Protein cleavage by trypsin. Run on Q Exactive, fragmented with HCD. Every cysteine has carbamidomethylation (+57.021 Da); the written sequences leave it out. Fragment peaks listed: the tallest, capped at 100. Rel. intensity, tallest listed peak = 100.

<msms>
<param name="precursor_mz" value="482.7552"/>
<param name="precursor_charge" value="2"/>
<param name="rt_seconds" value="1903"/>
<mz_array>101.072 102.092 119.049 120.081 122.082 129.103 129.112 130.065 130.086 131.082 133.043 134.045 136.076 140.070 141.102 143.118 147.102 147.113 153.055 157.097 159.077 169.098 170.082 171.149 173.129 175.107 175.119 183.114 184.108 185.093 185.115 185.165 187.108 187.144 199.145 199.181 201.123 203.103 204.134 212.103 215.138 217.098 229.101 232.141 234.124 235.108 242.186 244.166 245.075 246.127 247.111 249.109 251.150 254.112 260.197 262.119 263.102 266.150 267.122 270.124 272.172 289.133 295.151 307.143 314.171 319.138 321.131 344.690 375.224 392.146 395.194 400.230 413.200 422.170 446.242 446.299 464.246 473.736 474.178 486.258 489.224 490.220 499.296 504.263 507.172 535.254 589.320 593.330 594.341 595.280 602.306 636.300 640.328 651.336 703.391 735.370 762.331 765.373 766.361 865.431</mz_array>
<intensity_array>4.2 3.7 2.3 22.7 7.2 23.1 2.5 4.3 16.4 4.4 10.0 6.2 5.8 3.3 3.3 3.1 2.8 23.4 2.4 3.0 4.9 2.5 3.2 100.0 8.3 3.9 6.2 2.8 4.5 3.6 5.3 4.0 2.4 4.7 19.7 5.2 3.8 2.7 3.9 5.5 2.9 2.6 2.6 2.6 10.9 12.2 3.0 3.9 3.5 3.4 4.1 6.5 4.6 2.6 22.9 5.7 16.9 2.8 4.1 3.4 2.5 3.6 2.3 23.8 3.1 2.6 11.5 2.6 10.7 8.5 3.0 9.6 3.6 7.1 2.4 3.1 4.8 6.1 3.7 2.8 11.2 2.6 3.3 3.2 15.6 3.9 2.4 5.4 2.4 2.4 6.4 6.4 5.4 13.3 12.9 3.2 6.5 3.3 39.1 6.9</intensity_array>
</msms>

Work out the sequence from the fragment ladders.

The precursor is at m/z 482.7552, its charge is 2+, and its neutral mass is 963.496 Da.

y ladder, read from the C-terminal end, beginning with water plus a proton (19.018):
y1 147.113: +128.095 = K
y2 260.197: +113.084 = L/I
y3 375.224: +115.027 = D
y4 504.263: +129.039 = E
y5 651.336: +147.073 = F
y6 766.361: +115.025 = D
y7 865.431: +99.070 = V
Beyond the last y ion, up to the whole peptide (MH+): 99.07 = V

b series (read from the N-terminus; start 1.007, a proton):
b2 199.145: +198.138 = perhaps V + V
b3 314.171: +115.026 = D

The matched sequence, VVDFEDLK, has a theoretical mass of 963.491 Da. The masses do not tell L from I, so that choice is not read from the ladders.

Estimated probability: 0.90
Marked peaks:
120.081 → immonium F
129.103 → y1-H2O
130.086 → y1-NH3
147.113 → y1
171.149 → a2
199.145 → b2
242.186 → y2-H2O
260.197 → y2
314.171 → b3
375.224 → y3
392.146 → internal DFE
486.258 → y4-H2O
504.263 → y4
507.172 → internal DFED
651.336 → y5
766.361 → y6
865.431 → y7